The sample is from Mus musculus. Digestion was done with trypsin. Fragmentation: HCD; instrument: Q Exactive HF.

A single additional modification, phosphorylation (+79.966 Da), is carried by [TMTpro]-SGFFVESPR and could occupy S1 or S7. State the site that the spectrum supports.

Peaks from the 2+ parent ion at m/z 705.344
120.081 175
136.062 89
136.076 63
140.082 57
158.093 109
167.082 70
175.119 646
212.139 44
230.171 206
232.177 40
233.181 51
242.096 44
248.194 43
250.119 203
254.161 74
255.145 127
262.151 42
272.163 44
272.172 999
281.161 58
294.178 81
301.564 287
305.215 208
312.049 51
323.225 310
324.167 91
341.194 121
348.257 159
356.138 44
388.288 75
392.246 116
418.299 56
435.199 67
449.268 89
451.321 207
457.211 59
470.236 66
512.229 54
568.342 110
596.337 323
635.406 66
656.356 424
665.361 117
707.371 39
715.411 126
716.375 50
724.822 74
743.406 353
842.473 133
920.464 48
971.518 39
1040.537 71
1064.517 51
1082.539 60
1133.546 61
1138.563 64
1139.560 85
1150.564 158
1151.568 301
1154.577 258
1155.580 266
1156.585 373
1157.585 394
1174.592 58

The observation of b3 at 596.337, b4 at 743.406 and b5 at 842.473 is consistent with S7 and inconsistent with S1. S7 is the site: [TMTpro]-SGFFVES[Phospho]PR.

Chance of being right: 99%
Assigned peaks: immonium F = 120.08, y1-NH3 = 158.09, y1 = 175.12, y2-H2O = 254.16, y2-NH3 = 255.15, y2 = 272.17, tag ion = 305.22, y3-H3PO4 = 341.19, b1 = 392.25, b2 = 449.27, y4-H3PO4 = 470.24, a3 = 568.34, b3 = 596.34, precursor-H3PO4 2+ = 656.36, a4 = 715.41, y6-H3PO4 = 716.38, b4 = 743.41, b5 = 842.47, y8-H3PO4 = 920.46, b6 = 971.52, b7-H3PO4 = 1040.54